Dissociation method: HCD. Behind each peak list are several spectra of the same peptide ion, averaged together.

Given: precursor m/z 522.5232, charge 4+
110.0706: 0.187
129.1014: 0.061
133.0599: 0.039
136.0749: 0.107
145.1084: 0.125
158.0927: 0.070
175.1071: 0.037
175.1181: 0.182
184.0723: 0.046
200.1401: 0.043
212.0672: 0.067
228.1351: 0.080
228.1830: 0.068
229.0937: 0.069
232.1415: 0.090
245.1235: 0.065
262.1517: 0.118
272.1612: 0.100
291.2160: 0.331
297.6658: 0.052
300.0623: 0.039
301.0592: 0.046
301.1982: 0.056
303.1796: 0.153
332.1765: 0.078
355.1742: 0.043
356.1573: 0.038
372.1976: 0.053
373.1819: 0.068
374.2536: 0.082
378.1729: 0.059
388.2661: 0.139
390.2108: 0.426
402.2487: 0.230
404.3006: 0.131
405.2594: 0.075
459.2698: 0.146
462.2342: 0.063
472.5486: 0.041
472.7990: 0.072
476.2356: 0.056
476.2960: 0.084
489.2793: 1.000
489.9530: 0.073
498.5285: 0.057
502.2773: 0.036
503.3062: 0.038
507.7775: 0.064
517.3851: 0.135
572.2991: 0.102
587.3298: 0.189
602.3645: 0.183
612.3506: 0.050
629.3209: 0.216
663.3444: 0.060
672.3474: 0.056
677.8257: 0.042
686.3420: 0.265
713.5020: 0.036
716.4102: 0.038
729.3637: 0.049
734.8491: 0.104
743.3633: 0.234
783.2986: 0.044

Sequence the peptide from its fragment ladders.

Precursor record: m/z 522.5232 | charge 4+ | neutral mass 2086.064 Da.

From the C-terminus, the y series, with water plus one proton (19.018) as its origin:
y1 175.1181: +156.1003 = R
y2 262.1517: +87.0336 = S
y3 390.2108: +128.0591 = Q
y4 489.2793: +99.0685 = V
y5 602.3645: +113.0852 = L/I
y6 716.4102: +114.0457 = N
Step from the final y ion to the whole peptide (MH+): 1370.66 = residues not identified by this step

b series, N-terminal end first, starting from the mass of a proton (1.007):
b1 232.1415: +231.1342 = S with the terminal +144.10
b2 303.1796: +71.0381 = A
b3 402.2487: +99.0691 = V
b4 459.2698: +57.0211 = G
b5 587.3298: +128.0600 = Q

b 587.3298 plus y 716.4102 differs from the neutral mass plus two protons by 784.34 = residues not identified by this step

That gives (itraq4)-SAVGQ(784.34 Da)NLVQSR; these steps do not settle the rest. L is written for L/I.

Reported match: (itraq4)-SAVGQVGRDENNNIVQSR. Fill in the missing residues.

- VGRDENN: calculated 784.346, observed 784.34
Peptide mass: 2086.064 Da (calculated).

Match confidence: 0.99
Assigned peaks:
* 489.2793 = y4
* 390.2108 = y3
* 686.3420 = b12^2+
* 743.3633 = b13^2+
* 402.2487 = b3
* 629.3209 = b11^2+
* 587.3298 = b5
* 602.3645 = y5
* 175.1181 = y1
* 303.1796 = b2
* 459.2698 = b4
* 145.1084 = whole tag
* 262.1517 = y2
* 734.8491 = b13-17^2+
* 572.2991 = b10^2+
* 232.1415 = b1
* 374.2536 = a3
* 228.1351 = int QV
* 158.0927 = y1-17
* 229.0937 = int NN
* 373.1819 = y3-17
* 245.1235 = y2-17
* 507.7775 = b9^2+
* 372.1976 = y3-18
* 200.1401 = int QV-28
* 677.8257 = b12-17^2+
* 716.4102 = y6